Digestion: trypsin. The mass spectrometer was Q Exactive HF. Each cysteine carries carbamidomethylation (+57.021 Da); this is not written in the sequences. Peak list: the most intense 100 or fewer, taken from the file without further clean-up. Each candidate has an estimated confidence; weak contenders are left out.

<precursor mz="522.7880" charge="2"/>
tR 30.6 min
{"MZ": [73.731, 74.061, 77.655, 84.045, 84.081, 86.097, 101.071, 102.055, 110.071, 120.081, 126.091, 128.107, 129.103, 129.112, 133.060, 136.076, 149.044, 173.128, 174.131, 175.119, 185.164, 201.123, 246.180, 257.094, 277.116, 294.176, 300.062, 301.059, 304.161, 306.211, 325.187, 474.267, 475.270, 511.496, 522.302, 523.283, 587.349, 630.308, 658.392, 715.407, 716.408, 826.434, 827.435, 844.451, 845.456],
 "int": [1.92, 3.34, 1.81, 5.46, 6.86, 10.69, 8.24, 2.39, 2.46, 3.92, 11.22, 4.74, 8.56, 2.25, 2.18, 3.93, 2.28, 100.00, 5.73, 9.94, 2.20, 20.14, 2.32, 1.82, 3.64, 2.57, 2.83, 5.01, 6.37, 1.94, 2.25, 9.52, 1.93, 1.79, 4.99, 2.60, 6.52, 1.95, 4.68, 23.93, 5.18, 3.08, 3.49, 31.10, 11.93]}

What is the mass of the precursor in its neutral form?
1043.561 Da, i.e. (m/z − 1.00728) × 2.

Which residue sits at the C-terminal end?
That is arginine (R).

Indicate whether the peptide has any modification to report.
Yes, this peptide has acetylation on K7.

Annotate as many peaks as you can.
74.061: a(1), 84.045: immonium E-18, 86.097: immonium L/I, 102.055: immonium E, 126.091: immonium K(ac)-17, 129.112: immonium R, 173.128: a(2), 174.131: a(2)+i, 175.119: y(1), 201.123: b(2), 294.176: y(4)^2, 304.161: y(2), 474.267: y(3), 475.270: y(3)+i, 587.349: y(4), 658.392: y(5), 715.407: y(6), 716.408: y(6)+i, 826.434: y(7)-18, 827.435: y(7)-17, 844.451: y(7), 845.456: y(7)+i

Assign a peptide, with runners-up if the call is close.
TVEGALK[Acetyl]ER 99%

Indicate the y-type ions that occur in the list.
y1, y2, y3, y4, y5, y6 and y7.

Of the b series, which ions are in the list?
b2.

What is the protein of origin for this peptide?
MICOS complex subunit Mic60 (Immt, Q8CAQ8), residues 275 to 283.

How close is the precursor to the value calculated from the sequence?
The error is +0.3 ppm relative to the theoretical m/z of 522.7878.